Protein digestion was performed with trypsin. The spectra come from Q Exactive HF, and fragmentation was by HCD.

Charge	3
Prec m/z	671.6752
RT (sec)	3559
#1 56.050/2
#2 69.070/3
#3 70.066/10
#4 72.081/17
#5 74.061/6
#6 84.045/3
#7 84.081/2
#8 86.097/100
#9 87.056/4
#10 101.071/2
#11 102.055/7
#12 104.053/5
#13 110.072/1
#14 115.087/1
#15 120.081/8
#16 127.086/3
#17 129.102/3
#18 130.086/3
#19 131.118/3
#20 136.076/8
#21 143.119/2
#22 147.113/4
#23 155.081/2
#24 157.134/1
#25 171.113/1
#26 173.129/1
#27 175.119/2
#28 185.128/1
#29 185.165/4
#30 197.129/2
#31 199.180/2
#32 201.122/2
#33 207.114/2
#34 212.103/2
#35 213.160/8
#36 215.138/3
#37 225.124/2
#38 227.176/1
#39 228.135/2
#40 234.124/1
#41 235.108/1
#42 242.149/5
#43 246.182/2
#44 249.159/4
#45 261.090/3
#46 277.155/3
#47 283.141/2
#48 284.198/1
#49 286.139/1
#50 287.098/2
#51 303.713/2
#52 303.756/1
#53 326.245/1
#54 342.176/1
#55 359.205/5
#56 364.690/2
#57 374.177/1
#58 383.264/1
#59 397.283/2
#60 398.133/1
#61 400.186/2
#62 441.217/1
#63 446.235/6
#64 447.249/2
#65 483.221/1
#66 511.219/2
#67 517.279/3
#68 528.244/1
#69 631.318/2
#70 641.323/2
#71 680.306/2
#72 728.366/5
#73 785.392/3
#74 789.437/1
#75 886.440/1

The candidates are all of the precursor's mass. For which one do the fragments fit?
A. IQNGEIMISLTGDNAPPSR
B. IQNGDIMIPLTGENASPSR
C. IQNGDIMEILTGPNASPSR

C, peptide IQNGDIMEILTGPNASPSR.

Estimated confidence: secure
Peaks accounted for: Imm-P (70.07), Imm-T (74.06), Imm-E-H2O (84.05), Imm-L/I (86.10), Imm-N (87.06), Imm-Q (101.07), Imm-E (102.06), Imm-M (104.05), int(GP-CO) (127.09), int(GP) (155.08), y1 (175.12), int(LT-H2O) (197.13), int(IL-CO) (199.18), int(PN) (212.10), int(LT) (215.14), b2-NH3 (225.12), int(IL) (227.18), b2 (242.15), int(ME) (261.09), int(PNA) (283.14), int(GDI) (286.14), int(NGD) (287.10), y3-NH3 (342.18), y3 (359.21), y7^2 (364.69), int(IME) (374.18), int(NGDI) (400.19), y4 (446.24), b5-NH3 (511.22), y5 (517.28), b5 (528.24), y6 (631.32), b6 (641.32), y7 (728.37), y8 (785.39), y9 (886.44)